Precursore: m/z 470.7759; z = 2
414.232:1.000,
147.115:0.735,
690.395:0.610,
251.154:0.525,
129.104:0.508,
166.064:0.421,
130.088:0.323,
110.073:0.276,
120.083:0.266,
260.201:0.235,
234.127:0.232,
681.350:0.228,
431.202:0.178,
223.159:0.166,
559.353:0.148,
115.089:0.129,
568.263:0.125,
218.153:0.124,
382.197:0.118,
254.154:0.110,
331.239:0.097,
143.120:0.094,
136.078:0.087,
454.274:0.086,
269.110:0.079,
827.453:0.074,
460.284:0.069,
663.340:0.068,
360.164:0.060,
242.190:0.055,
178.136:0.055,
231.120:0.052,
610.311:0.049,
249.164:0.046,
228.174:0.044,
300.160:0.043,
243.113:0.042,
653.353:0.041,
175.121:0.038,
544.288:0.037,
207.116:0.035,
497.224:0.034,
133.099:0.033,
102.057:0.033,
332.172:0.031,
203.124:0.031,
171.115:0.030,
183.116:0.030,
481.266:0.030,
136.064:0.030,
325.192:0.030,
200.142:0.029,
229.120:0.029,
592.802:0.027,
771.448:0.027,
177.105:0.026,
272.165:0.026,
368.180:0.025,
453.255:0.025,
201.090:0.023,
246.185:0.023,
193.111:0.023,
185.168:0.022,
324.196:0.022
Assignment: IHMVEAIK
Reliability: 0.99
PTMs: none
Molecular formula: C42H73N11O11S
Calculated mass: 939.5212 Da
Precursor mass error: +17.1 ppm
Cleavages seen: 7 of 7
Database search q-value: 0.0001
Measured neutral mass: 939.537 Da
Residues the ladder does not order: none
Explained peaks: 147.115 [y1 +K], 260.201 [y2 +I], 331.239 [y3 +A], 460.284 [y4 +E], 559.353 [y5 +V], 690.395 [y6 +M], 827.453 [y7 +H], 414.232 [y7++], 251.154 [b2 +IH], 382.197 [b3 +M], 481.266 [b4 +V], 610.311 [b5 +E], 681.350 [b6 +A], 129.104 [y1-H2O], 130.088 [y1-NH3], 242.190 [y2-H2O], 663.340 [b6-H2O], 332.172 [b6-H2O++], 223.159 [a2], 653.353 [a6], 201.090 [internal-EA], 203.124 [internal-MV-CO], 229.120 [internal-VE], 231.120 [internal-MV], 269.110 [internal-HM], 300.160 [internal-VEA], 360.164 [internal-MVE], 368.180 [internal-HMV], 431.202 [internal-MVEA], 497.224 [internal-HMVE], 102.057 [imm. E], 110.073 [imm. H]

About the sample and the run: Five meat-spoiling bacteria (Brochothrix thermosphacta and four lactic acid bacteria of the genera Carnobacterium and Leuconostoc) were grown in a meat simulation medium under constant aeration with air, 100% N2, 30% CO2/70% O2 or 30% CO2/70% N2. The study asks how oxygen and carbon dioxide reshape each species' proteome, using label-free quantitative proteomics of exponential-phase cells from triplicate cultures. Proteolytic enzyme: trypsin. Instrument used: Q Exactive HF-X. Fragmentation used: HCD.